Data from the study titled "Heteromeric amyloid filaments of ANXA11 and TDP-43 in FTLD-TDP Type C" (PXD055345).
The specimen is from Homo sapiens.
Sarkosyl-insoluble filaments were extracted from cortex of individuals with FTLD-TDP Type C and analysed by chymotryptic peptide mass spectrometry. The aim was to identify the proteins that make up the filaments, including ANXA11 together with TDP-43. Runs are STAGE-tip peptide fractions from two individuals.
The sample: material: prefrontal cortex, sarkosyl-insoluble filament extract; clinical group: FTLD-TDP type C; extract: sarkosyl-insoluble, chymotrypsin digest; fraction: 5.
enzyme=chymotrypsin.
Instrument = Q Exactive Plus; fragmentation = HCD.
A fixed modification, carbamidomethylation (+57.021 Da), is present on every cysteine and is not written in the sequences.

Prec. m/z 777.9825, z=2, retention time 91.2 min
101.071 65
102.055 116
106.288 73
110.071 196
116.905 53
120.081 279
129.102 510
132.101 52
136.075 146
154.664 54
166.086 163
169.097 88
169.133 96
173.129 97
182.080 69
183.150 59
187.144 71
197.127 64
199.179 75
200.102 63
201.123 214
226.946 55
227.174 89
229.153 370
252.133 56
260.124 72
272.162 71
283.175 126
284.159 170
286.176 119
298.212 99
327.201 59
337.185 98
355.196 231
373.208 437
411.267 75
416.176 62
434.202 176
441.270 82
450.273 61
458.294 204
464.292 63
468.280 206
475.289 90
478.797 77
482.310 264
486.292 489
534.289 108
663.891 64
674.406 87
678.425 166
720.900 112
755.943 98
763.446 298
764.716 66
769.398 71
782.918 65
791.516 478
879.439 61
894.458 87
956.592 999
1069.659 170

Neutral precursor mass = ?
1553.950 Da [(m/z − 1.00728) × 2].

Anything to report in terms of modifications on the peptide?
Nope.

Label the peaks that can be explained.
y1 +F 166.086
y4 +PVL 475.289
y9 956.592
y9 2+ 478.797
y10 +I 1069.659
b2 +IS 201.123
b4 +TA 373.208
b5 +L 486.292
b9 2+ 441.270
b3-H2O 284.159
b4-H2O 355.196
b5-H2O 468.280
b7-H2O 678.425
a2 173.129
a5 458.294
internal-AP 169.097
internal-PV-CO 169.133
internal-PV 197.127
internal-LI-CO 199.179
internal-LI 227.174
internal-STA 260.124
internal-PGK 283.175
internal-TAL 286.176
internal-ALI 298.212
internal-PGKKA 482.310
immonium F 120.081

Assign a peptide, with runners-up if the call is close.
ISTALIPGKKAPVLF
Estimated confidence: almost certain, 99%
Alternatives: none close

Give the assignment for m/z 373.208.
The m/z 373.208 peak is b4, meaning the first 4 residues (ISTA), charge 1+.